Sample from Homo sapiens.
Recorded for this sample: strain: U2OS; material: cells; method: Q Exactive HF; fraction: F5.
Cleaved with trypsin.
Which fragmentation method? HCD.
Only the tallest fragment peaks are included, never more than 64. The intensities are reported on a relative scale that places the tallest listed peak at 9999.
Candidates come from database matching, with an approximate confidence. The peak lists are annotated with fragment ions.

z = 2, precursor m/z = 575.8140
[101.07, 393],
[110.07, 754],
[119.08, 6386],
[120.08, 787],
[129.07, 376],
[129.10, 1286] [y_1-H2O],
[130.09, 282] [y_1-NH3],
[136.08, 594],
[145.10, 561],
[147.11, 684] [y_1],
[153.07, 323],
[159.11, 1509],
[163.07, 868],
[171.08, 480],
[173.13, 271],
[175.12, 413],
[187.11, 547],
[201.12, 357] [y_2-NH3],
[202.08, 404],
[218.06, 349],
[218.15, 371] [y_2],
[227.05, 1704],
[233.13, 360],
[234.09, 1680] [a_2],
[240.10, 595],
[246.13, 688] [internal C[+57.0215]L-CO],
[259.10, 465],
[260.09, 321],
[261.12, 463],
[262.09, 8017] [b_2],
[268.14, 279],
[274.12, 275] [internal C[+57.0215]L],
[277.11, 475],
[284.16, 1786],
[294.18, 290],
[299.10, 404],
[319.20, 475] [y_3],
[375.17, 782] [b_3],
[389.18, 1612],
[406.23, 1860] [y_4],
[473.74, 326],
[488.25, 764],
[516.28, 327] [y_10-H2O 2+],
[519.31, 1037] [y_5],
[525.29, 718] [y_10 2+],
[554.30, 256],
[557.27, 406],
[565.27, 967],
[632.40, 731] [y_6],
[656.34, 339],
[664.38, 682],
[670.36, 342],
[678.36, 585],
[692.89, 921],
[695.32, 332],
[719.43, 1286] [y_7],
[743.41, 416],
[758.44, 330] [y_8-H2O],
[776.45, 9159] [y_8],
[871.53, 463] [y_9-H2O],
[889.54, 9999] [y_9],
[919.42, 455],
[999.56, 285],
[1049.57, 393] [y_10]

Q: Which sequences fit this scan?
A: TC[+57.0215]LGSLISTAK, firm, 99%

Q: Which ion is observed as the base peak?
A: The ion y_9 gives the peak at m/z 889.54; it corresponds to the last 9 residues (LGSLISTAK), charge 1+.